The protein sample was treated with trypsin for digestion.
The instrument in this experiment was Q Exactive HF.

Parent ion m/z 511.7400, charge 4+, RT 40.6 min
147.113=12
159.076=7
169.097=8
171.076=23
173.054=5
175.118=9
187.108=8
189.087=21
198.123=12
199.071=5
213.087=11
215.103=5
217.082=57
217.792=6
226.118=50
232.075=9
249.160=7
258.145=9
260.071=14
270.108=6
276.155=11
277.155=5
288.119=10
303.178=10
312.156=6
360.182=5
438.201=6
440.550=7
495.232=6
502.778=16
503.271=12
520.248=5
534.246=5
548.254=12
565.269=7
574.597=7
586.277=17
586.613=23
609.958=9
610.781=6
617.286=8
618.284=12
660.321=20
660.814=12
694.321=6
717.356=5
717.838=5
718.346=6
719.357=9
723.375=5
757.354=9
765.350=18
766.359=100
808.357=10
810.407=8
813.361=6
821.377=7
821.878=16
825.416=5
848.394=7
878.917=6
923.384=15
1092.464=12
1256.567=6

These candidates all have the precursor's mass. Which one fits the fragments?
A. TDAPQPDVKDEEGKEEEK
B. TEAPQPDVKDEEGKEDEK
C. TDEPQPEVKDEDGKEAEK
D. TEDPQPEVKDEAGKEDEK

The answer is TDAPQPDVKDEEGKEEEK, option A. Count of matched b and y ions: 17 for A, 2 for B, 4 for C and 2 for D.

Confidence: confident
Peaks accounted for: 147.113 -> y(1), 169.097 -> internal AP, 187.108 -> internal DV-CO, 189.087 -> a(2), 198.123 -> internal PQ-CO, 199.071 -> b(2)-H2O, 213.087 -> internal PD, 215.103 -> internal DV, 217.082 -> b(2), 226.118 -> internal PQ, 258.145 -> y(2)-H2O, 270.108 -> b(3)-H2O, 276.155 -> y(2), 288.119 -> b(3), 312.156 -> internal PDV, 360.182 -> y(6)²⁺, 438.201 -> internal PQPD, 440.550 -> y(11)³⁺, 534.246 -> y(4), 586.277 -> y(15)³⁺, 586.613 -> y(15)³⁺+i, 609.958 -> y(16)³⁺, 610.781 -> y(10)²⁺, 660.321 -> y(11)²⁺, 660.814 -> y(11)²⁺+i, 717.838 -> y(12)²⁺, 718.346 -> y(12)²⁺+i, 719.357 -> y(6), 757.354 -> y(13)-H2O²⁺, 766.359 -> y(13)²⁺, 821.377 -> y(14)-H2O²⁺, 821.878 -> y(14)-NH3²⁺, 848.394 -> y(7), 878.917 -> y(15)²⁺, 1092.464 -> y(9)